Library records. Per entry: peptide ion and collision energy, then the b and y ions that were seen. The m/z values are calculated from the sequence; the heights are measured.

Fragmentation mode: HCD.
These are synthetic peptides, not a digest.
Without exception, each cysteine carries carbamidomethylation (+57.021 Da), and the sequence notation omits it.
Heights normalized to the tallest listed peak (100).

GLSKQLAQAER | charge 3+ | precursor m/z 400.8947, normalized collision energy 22
(515.7856 | 100) y9²⁺
(503.2572 | 71) y4
(375.1987 | 38) y3
(627.3824 | 22) b6
(574.2944 | 18) y5
(171.1128 | 17) b2
(815.4370 | 12) y7
(698.4196 | 11) b7
(175.1190 | 10) y1
(514.2984 | 10) b5
(687.3784 | 8) y6
(304.1616 | 6) y2
(472.2696 | 6) y8²⁺
(344.1928 | 5) y6²⁺
(349.7134 | 5) b7²⁺
(252.1323 | 4) y4²⁺
(287.6508 | 4) y5²⁺
(314.1949 | 4) b6²⁺
(386.2398 | 3) b4
(413.7427 | 2) b8²⁺
(257.6528 | 1) b5²⁺

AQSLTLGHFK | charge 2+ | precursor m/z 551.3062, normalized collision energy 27
(902.5094 | 100) y8
(200.1030 | 45) b2
(702.3933 | 33) y6
(815.4774 | 19) y7
(488.2616 | 15) y4
(287.1350 | 13) b3
(601.3456 | 13) y5
(294.1812 | 6) y2
(451.7584 | 6) y8²⁺
(515.7877 | 6) y9²⁺
(431.2401 | 4) y3
(147.1128 | 3) y1
(808.4312 | 3) b8
(501.2667 | 2) b5
(955.4996 | 2) b9
(400.2191 | 1) b4

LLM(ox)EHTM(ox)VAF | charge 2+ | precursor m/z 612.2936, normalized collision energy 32
(444.7013 | 100) b7²⁺
(166.0863 | 67) y1
(888.3954 | 64) b7
(237.1234 | 37) y2
(987.4638 | 33) b8
(227.1754 | 19) b2
(494.2355 | 17) b8²⁺
(997.4117 | 13) y8
(741.3600 | 12) b6
(371.1836 | 10) b6²⁺
(1058.5009 | 10) b9
(640.3123 | 6) b5

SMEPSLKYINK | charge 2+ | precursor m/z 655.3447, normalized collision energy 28
(962.5670 | 100) y8
(481.7871 | 91) y8²⁺
(537.3031 | 65) y4
(219.0798 | 60) b2
(348.1224 | 29) b3
(546.3084 | 21) y9²⁺
(1091.6095 | 18) y9
(261.1557 | 16) y2
(147.1128 | 10) y1
(865.5142 | 10) y7
(665.3981 | 9) y5
(1049.5336 | 9) b9
(936.4495 | 6) b8
(611.8287 | 5) y10²⁺
(778.4822 | 5) y6
(1163.5765 | 5) b10
(374.2398 | 4) y3
(645.2913 | 3) b6
(433.2607 | 2) y7²⁺
(773.3862 | 1) b7

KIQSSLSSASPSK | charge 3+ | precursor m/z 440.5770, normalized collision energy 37
(331.1976 | 100) y3
(418.2296 | 40) y4
(234.1448 | 30) y2
(663.3308 | 29) y7
(576.2988 | 27) y6
(544.3090 | 26) b5
(147.1128 | 21) y1
(489.2667 | 21) y5
(370.2449 | 8) b3
(657.3930 | 8) b6
(457.2769 | 7) b4
(242.1863 | 4) b2
(185.6261 | 1) b3²⁺
(744.4250 | 1) b7

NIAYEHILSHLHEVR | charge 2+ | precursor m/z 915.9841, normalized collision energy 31
(990.5479 | 100) y8
(877.4639 | 76) y7
(1103.6320 | 65) y9
(299.1714 | 64) b3
(228.1343 | 62) b2
(1240.6909 | 51) y10
(728.3362 | 47) b6
(802.4206 | 42) y13²⁺
(274.1874 | 40) y2
(175.1190 | 35) y1
(540.2889 | 33) y4
(620.8491 | 33) y10²⁺
(841.4203 | 31) b7
(1369.7335 | 31) y11
(790.4318 | 27) y6
(766.9020 | 25) y12²⁺
(1532.7969 | 24) y12
(1603.8340 | 20) y13
(653.3729 | 18) y5
(954.5043 | 15) b8
(403.2299 | 11) y3
(591.2773 | 11) b5
(1041.5364 | 11) b9
(462.2347 | 9) b4
(858.9626 | 9) y14²⁺
(1291.6793 | 7) b11
(1557.7809 | 7) b13

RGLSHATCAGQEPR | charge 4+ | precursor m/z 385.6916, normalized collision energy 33
(272.1717 | 100) y2
(276.1561 | 52) b5²⁺
(175.1190 | 43) y1
(362.1985 | 42) b7²⁺
(311.6746 | 40) b6²⁺
(442.2138 | 30) b8²⁺
(551.3049 | 18) b5
(401.2143 | 15) y3
(529.2729 | 15) y4
(586.2944 | 11) y5
(414.2459 | 10) b4
(622.3420 | 8) b6
(477.7323 | 7) b9²⁺
(506.2431 | 6) b10²⁺
(723.3896 | 6) b7
(136.5895 | 5) y2²⁺
(570.2723 | 5) b11²⁺
(214.1299 | 2) b2
(327.2139 | 2) b3
(1011.4789 | 1) b10

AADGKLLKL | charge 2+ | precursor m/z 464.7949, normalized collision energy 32
(786.5084 | 100) y7
(143.0815 | 60) b2
(393.7578 | 54) y7²⁺
(669.3930 | 50) b7
(429.2764 | 49) y8²⁺
(260.1969 | 31) y2
(671.4814 | 23) y6
(132.1019 | 22) y1
(336.2444 | 18) y6²⁺
(857.5455 | 18) y8
(486.3650 | 13) y4
(373.2809 | 12) y3
(556.3090 | 10) b6
(258.1085 | 5) b3
(614.4600 | 5) y5
(797.4880 | 4) b8
(443.2249 | 3) b5
(307.7336 | 2) y5²⁺
(315.1299 | 1) b4
(399.2476 | 1) b8²⁺

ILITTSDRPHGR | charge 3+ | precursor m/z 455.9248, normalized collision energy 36
(570.2994 | 100) y10²⁺
(311.6802 | 62) y5²⁺
(513.7574 | 56) y9²⁺
(626.8415 | 34) y11²⁺
(466.2521 | 33) y4
(227.1754 | 31) b2
(175.1190 | 26) y1
(463.2336 | 16) y8²⁺
(232.1404 | 8) y2
(412.7097 | 3) y7²⁺
(369.1993 | 2) y3
(622.3532 | 2) y5

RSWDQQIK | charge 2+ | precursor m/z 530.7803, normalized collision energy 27
(545.2466 | 100) b4
(801.3638 | 61) b6
(147.1128 | 56) y1
(516.3140 | 49) y4
(914.4479 | 39) b7
(260.1969 | 31) y2
(337.1562 | 25) b5²⁺
(401.1855 | 24) b6²⁺
(673.3052 | 23) b5
(430.2197 | 7) b3
(457.7276 | 5) b7²⁺
(904.4523 | 5) y7
(388.2554 | 4) y3
(244.1404 | 3) b2
(631.3409 | 2) y5
(817.4203 | 2) y6

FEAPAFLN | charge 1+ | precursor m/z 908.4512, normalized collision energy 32
(561.3031 | 100) y5
(348.1554 | 50) b3
(277.1183 | 43) b2
(663.3137 | 36) b6
(516.2453 | 27) b5
(632.3402 | 24) y6
(445.2082 | 23) b4
(393.2133 | 21) y3
(246.1448 | 15) y2
(133.0608 | 12) y1
(776.3978 | 12) b7